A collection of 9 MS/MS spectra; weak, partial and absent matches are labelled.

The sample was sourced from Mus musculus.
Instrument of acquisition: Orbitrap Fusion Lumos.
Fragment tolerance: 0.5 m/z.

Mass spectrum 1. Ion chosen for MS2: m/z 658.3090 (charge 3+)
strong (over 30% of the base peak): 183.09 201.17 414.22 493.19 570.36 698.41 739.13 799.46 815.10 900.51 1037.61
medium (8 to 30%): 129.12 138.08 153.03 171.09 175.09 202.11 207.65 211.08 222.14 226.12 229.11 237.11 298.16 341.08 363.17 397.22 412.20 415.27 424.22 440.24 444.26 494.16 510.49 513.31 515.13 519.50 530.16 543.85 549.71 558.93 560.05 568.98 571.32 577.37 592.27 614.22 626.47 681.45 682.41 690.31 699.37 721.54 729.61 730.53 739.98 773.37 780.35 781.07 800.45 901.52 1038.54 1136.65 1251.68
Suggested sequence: EVST[Phospho]PQDVHTTQGVPAAR
Assignment confidence: 70%
Runners-up: EVS[Phospho]TPQDVHTTQGVPAAR (prob. 25%)
Too few site-determining ions to place the modification firmly.
Protein: Intermembrane lipid transfer protein VPS13C (Vps13c, Q8BX70)
Peak identities (first sequence): [(175.09, "y(1)"), (414.22, "y(4)"), (207.65, "y(4)++"), (513.31, "y(5)"), (570.36, "y(6)"), (698.41, "y(7)"), (799.46, "y(8)"), (900.51, "y(9)"), (1037.61, "y(10)"), (519.50, "y(10)++"), (1136.65, "y(11)"), (568.98, "y(11)++"), (1251.68, "y(12)"), (626.47, "y(12)++"), (690.31, "y(13)++"), (739.13, "y(14)++"), (493.19, "y(14)+++"), (229.11, "b(2)"), (397.22, "y(4)-NH3"), (211.08, "b(2)-H2O"), (298.16, "b(3)-H2O"), (201.17, "a(2)"), (415.27, "y(4) isotope"), (571.32, "y(6) isotope"), (699.37, "y(7) isotope"), (800.45, "y(8) isotope"), (901.52, "y(9) isotope"), (1038.54, "y(10) isotope")]

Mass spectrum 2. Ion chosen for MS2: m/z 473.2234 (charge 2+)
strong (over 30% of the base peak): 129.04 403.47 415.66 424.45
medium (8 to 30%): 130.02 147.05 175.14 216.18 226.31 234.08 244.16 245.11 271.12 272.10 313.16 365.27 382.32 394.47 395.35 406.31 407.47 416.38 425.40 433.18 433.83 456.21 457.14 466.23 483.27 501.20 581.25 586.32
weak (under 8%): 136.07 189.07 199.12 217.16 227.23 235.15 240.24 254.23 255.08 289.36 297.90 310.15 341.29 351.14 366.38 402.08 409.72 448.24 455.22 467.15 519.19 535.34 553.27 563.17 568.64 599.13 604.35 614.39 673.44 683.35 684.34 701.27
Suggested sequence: RSS[Phospho]STISK
Assignment confidence: 60%
Runners-up: RS[Phospho]SSTISK (prob. 30%); RSSS[Phospho]TISK (prob. 5%)
Too few site-determining ions to place the modification firmly.
Protein: Potassium voltage-gated channel subfamily A member 1 (Kcna1, P16388)
Peak identities (first sequence): [(147.05, "y(1)"), (234.08, "y(2)"), (448.24, "y(4)"), (535.34, "y(5)"), (244.16, "b(2)"), (599.13, "b(5)"), (604.35, "y(6)-H3PO4"), (313.16, "b(3)-H3PO4"), (501.20, "b(5)-H3PO4"), (581.25, "b(5)-H2O"), (614.39, "b(6)-H3PO4"), (701.27, "b(7)-H3PO4"), (129.04, "a(1)"), (216.18, "a(2) or y(2)-H2O"), (424.45, "p-H3PO4++")]

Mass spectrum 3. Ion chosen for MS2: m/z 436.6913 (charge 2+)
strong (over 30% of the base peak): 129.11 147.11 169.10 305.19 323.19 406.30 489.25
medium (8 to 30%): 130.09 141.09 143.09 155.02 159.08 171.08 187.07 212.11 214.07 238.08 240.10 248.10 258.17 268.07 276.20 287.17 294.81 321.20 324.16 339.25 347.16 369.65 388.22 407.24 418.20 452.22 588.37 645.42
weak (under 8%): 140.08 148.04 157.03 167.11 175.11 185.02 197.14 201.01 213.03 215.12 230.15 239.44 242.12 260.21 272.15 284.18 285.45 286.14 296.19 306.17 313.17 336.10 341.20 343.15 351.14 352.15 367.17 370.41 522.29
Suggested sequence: EGS[Phospho]LTGTK
Assignment confidence: 99%
Runners-up: n/a
Mods: phosphorylation on S3; Formula: C32H58N9O17P; Protein: Brefeldin A-inhibited guanine nucleotide-exchange protein 1 (Arfgef1, G3X9K3)
Peak identities: [(147.11, "y(1)"), (248.10, "y(2)"), (305.19, "y(3)"), (406.30, "y(4)"), (260.21, "y(5)++"), (187.07, "b(2)"), (129.11, "y(1)-H2O"), (230.15, "y(2)-H2O"), (287.17, "y(3)-H2O"), (588.37, "y(6)-H3PO4"), (294.81, "y(6)-H3PO4++"), (645.42, "y(7)-H3PO4"), (323.19, "y(7)-H3PO4++"), (169.10, "b(2)-H2O"), (336.10, "b(3)-H2O"), (159.08, "a(2)"), (407.24, "y(4) isotope")]

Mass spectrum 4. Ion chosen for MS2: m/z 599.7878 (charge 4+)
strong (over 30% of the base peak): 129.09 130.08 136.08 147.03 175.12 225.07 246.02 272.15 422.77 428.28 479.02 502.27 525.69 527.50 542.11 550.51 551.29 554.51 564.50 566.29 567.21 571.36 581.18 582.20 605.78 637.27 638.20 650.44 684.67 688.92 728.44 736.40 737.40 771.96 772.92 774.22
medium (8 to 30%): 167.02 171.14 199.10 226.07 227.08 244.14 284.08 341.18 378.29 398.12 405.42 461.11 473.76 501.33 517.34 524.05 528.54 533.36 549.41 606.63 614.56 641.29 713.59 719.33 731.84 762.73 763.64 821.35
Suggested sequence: none found

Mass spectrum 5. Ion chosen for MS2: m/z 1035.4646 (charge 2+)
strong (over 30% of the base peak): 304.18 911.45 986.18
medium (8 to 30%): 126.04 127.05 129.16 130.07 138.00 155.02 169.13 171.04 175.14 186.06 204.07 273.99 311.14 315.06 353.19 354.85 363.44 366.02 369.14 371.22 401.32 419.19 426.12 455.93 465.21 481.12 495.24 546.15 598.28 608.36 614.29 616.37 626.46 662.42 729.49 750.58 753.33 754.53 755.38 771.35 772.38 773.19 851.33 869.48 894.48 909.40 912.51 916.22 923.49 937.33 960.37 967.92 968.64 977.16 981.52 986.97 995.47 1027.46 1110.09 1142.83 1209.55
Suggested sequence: none found

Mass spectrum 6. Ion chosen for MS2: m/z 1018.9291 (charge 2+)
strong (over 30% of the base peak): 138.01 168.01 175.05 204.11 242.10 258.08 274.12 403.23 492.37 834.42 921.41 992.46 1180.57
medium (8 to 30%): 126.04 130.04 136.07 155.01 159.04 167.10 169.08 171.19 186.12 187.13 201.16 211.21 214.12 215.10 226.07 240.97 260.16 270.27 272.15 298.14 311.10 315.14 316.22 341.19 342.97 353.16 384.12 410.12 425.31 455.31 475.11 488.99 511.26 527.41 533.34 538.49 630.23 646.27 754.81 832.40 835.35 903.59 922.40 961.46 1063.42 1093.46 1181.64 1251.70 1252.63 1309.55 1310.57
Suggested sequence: SATLSS[Phospho]TESTASGMQDEVR
Assignment confidence: 45%
Runners-up: SATLS[Phospho]STESTASGMQDEVR (prob. 40%); SATLSST[Phospho]ESTASGMQDEVR (prob. 10%)
Too few site-determining ions to place the modification firmly.
Protein: A-kinase anchor protein 12 (Akap12, Q9WTQ5)
Peak identities (first sequence): [(175.05, "y(1)"), (274.12, "y(2)"), (403.23, "y(3)"), (646.27, "y(5)"), (834.42, "y(7)"), (921.41, "y(8)"), (992.46, "y(9)"), (1093.46, "y(10)"), (1180.57, "y(11)"), (1309.55, "y(12)"), (159.04, "b(2)"), (260.16, "b(3)"), (242.10, "b(3)-H2O"), (630.23, "b(7)-H3PO4"), (835.35, "y(7) isotope"), (922.40, "y(8) isotope"), (1181.64, "y(11) isotope"), (1310.57, "y(12) isotope")]

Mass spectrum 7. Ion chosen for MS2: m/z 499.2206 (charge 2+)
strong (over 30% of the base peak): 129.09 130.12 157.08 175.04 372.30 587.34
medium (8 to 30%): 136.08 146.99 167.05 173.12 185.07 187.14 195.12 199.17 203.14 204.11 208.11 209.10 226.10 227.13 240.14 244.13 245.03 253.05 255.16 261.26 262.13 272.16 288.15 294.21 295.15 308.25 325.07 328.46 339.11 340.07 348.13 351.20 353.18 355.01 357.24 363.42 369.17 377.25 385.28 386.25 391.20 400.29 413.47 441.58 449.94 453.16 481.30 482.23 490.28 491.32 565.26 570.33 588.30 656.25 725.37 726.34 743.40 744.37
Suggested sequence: GVSS[Phospho]PVESR
Assignment confidence: 95%
Runners-up: n/a
Mods: phosphorylation on S4; Formula: C37H65N12O18P; Protein: Protein bicaudal D homolog 1 (Bicd1, Q8BR07)
Peak identities: [(175.04, "y(1)"), (262.13, "y(2)"), (391.20, "y(3)"), (490.28, "y(4)"), (587.34, "y(5)"), (157.08, "b(2)"), (244.13, "b(3)"), (570.33, "y(5)-NH3"), (656.25, "y(6)-H3PO4"), (743.40, "y(7)-H3PO4"), (372.30, "y(7)-H3PO4++"), (226.10, "b(3)-H2O"), (725.37, "b(8)-H3PO4"), (129.09, "a(2)"), (491.32, "y(4) isotope"), (588.30, "y(5) isotope"), (726.34, "b(8)-H3PO4 isotope"), (744.37, "y(7)-H3PO4 isotope")]

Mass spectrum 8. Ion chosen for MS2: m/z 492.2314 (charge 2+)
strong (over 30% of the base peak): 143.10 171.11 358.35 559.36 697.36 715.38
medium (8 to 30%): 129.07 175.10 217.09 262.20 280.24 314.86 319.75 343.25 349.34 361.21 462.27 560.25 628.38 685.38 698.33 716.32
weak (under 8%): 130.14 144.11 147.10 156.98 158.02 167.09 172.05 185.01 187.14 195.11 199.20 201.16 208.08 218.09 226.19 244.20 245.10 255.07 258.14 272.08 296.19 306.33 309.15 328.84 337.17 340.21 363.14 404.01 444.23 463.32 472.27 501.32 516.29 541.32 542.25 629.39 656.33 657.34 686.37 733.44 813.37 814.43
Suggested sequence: AVSS[Phospho]PTVSR
Assignment confidence: 98%
Runners-up: n/a
Mods: phosphorylation on S4; Formula: C37H67N12O17P; Protein: Tubulin polymerization-promoting protein (Tppp, Q7TQD2)
Peak identities: [(175.10, "y(1)"), (262.20, "y(2)"), (361.21, "y(3)"), (462.27, "y(4)"), (559.36, "y(5)"), (280.24, "y(5)++"), (813.37, "y(7)"), (171.11, "b(2)"), (258.14, "b(3)"), (244.20, "y(2)-H2O"), (245.10, "y(2)-NH3"), (343.25, "y(3)-H2O"), (444.23, "y(4)-H2O"), (541.32, "y(5)-H2O"), (628.38, "y(6)-H3PO4"), (314.86, "y(6)-H3PO4++"), (715.38, "y(7)-H3PO4"), (358.35, "y(7)-H3PO4++"), (143.10, "a(2)"), (463.32, "y(4) isotope"), (560.25, "y(5) isotope"), (629.39, "y(6)-H3PO4 isotope"), (716.32, "y(7)-H3PO4 isotope")]

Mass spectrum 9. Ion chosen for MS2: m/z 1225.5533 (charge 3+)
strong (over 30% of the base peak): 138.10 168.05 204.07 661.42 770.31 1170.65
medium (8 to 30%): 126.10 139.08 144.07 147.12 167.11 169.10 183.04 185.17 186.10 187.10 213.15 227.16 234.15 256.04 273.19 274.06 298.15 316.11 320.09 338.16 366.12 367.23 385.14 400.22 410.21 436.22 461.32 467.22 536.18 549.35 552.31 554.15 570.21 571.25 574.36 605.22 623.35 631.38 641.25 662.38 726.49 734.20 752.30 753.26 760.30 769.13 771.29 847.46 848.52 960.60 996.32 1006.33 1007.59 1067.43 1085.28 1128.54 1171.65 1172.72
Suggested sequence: unassigned